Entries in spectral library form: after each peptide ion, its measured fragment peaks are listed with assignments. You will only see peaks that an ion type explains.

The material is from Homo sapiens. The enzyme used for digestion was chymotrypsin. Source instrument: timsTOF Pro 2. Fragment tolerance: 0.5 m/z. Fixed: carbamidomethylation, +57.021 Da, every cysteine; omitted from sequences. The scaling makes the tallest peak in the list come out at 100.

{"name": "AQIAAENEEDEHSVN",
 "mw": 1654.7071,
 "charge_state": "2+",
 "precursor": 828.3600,
 "data": [[200.1,21,"b2"],[313.2,37,"b3"],[384.3,76,"b4"],[455.3,65,"b5"],[456.3,16,"y4"],[584.3,52,"b6"],[585.3,31,"y5"],[700.3,28,"y6"],[728.8,100,"y13++"],[762.3,61,"b14++"],[818.9,85,"p-H2O++"],[958.4,25,"y8"],[1072.4,19,"y9"],[1201.4,32,"y10"],[1272.5,31,"y11"],[1273.5,23,"y11 M+1"]]}
Assignment confidence: secure

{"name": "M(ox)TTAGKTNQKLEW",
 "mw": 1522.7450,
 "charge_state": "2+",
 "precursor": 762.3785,
 "data": [[575.3,24,"y4"],[595.8,59,"b11++"],[660.4,100,"b12++"],[753.4,47,"p-H2O++"],[918.5,9,"y7"],[949.4,11,"b9"]]}
Assignment confidence: secure

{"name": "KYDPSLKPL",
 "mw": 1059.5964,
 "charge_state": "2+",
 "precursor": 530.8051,
 "data": [[229.2,48,"y2"],[274.2,6,"b2-H2O"],[292.2,10,"b2"],[357.3,15,"y3"],[379.2,7,"a3"],[385.2,6,"y7++"],[389.2,10,"b3-H2O"],[407.2,46,"b3"],[408.2,9,"b3 M+1"],[465.3,17,"b8++"],[476.3,5,"a4"],[591.3,17,"b5"],[654.4,59,"y6"],[655.4,17,"y6 M+1"],[676.4,17,"a6"],[686.4,6,"b6-H2O"],[687.4,8,"b6-NH3"],[704.4,41,"b6"],[705.4,18,"b6 M+1"],[752.4,10,"y7-NH3"],[769.5,20,"y7"],[770.5,9,"y7 M+1"],[814.5,6,"b7-H2O"],[832.5,100,"b7"],[833.5,51,"b7 M+1"],[932.5,13,"y8"]]}
Assignment confidence: secure